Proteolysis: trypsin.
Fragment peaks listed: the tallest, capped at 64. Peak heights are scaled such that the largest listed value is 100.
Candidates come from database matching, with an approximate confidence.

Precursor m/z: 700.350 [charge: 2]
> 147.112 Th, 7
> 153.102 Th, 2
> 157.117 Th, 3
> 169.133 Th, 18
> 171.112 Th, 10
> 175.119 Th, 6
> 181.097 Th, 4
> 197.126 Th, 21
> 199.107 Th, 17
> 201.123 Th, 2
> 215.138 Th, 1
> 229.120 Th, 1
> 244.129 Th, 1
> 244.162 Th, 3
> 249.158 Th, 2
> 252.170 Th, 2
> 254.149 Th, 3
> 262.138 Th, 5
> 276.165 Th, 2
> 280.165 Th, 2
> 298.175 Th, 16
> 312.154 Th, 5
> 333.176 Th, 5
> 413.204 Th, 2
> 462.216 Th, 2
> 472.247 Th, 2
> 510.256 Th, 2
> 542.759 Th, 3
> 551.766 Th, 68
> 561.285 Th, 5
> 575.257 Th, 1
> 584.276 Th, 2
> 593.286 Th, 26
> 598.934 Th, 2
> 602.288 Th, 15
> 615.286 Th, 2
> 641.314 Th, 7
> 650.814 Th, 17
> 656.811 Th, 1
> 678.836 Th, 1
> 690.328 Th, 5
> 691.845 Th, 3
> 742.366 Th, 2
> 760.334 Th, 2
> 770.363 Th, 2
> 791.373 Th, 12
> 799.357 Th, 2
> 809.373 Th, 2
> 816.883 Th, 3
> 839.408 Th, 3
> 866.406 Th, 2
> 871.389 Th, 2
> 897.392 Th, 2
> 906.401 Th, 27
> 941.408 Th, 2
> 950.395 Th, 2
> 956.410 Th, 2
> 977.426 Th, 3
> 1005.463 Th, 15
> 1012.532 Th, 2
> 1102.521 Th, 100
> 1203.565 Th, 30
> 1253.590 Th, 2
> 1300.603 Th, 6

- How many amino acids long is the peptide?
  It contains 13 residues.

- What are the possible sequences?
  VPTPVDTEVEADK [firm, 99%]

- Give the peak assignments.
  - y1, 147.112
- a2, 169.133
- PT-CO internal, 171.112
- PT-H2O internal, 181.097
- b2, 197.126
- PT internal, 199.107
- y2-H2O, 244.129
- y2, 262.138
- b3-H2O, 280.165
- b3, 298.175
- PVD internal, 312.154
- y3, 333.176
- y4, 462.216
- PTPVD internal, 510.256
- y10-H2O++, 542.759
- y10++, 551.766
- y5, 561.285
- y11-H2O++, 593.286
- y11++, 602.288
- PVDTEV internal, 641.314
- y12++, 650.814
- y6, 690.328
- p-NH3++, 691.845
- y7, 791.373
- b8, 839.408
- y8, 906.401
- y9, 1005.463
- y10, 1102.521
- y11, 1203.565
- b12, 1253.590
- y12, 1300.603

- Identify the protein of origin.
  Twinkle homolog protein, chloroplastic/mitochondrial (At1g30680, B5X582), residues 90 to 102; the same sequence is also encoded elsewhere (other genes: 2).

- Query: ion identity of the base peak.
  mz=1102.521; ion=y10; description=the last 10 residues (PVDTEVEADK), charge 1+